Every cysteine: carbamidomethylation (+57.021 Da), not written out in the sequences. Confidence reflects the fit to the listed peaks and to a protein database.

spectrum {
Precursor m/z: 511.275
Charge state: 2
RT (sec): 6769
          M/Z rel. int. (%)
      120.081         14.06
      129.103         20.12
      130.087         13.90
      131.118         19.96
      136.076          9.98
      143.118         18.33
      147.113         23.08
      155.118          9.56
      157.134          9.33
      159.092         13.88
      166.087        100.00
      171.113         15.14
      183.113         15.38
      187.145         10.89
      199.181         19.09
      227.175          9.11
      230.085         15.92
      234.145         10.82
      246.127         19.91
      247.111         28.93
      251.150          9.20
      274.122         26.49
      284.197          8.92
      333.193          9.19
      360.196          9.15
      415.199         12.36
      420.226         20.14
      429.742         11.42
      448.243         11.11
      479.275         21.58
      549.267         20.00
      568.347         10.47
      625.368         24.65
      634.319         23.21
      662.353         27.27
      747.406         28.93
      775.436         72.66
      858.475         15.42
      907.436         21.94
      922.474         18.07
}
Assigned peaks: 129.103 y1-H2O, 130.087 y1-NH3, 147.113 y1, 159.092 Imm-W, 183.113 b2-CH4SO, 247.111 b2, 333.193 y2, 360.196 b3, 420.226 y3, 479.275 precursor-CH4SO++, 549.267 y4, 662.353 y5, 775.436 y6, 858.475 y7-CH4SO, 922.474 y7
Peptide call: VM[Oxidation]LLESWK (near certain, 99%)
Mods: oxidation on M2
Share of listed intensity explained: 41%
Backbone bonds with an ion: 7 of 7
Stretches of unproven order: none

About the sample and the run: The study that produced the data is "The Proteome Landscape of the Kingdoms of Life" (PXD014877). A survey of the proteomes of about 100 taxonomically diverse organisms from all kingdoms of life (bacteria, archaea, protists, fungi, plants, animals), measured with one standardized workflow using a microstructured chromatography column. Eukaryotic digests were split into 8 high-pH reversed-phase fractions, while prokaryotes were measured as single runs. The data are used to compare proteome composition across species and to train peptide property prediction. Digestion protease: trypsin. Acquired on Q Exactive with HCD.